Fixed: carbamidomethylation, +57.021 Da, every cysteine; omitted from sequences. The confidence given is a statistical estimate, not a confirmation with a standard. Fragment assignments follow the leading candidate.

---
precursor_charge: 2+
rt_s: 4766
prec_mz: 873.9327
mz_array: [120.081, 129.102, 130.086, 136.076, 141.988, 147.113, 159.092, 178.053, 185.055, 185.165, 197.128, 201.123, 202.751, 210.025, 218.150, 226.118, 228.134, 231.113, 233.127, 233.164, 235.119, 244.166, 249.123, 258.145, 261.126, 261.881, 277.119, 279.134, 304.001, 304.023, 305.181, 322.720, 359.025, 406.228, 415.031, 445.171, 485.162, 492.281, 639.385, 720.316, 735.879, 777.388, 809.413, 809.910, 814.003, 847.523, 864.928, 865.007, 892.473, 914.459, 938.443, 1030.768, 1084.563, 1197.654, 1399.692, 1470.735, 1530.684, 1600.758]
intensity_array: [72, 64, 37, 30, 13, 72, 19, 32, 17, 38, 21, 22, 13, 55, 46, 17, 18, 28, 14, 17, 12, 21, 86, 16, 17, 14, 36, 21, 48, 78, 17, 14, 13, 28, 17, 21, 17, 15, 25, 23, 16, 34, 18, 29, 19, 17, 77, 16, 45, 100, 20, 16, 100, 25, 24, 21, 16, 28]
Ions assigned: 147.113: y1 +K, 218.150: y2 +A, 305.181: y3 +S, 406.228: y4 +T, 914.459: y8, 1084.563: y10 +GI, 1197.654: y11 +L, 1399.692: y13 +DS, 1470.735: y14 +A, 735.879: y14++, 809.413: y15++ +F, 277.119: b2 +EF, 720.316: b7, 1600.758: b15, 129.102: y1-H2O, 130.086: y1-NH3, 201.123: y2-NH3, 445.171: b4-H2O, 249.123: a2, 864.928: p-H2O++, 258.145: int(SLG), 120.081: imm. F, 809.910: y15++ isotope
ID: EFADSLGIPFLETSAK with a sodium ion in place of a proton (+21.982 Da) (unlocalised)
Probability correct: 0.90

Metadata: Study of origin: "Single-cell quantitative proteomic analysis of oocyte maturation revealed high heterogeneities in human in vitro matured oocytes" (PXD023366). The biological source of the sample is Homo sapiens. Sample details: material: oocyte (single cell); time: metaphase II; treatment: in vitro maturation. Digested with trypsin. The peptide ions were fragmented by HCD; the mass spectrometer was Q Exactive HF.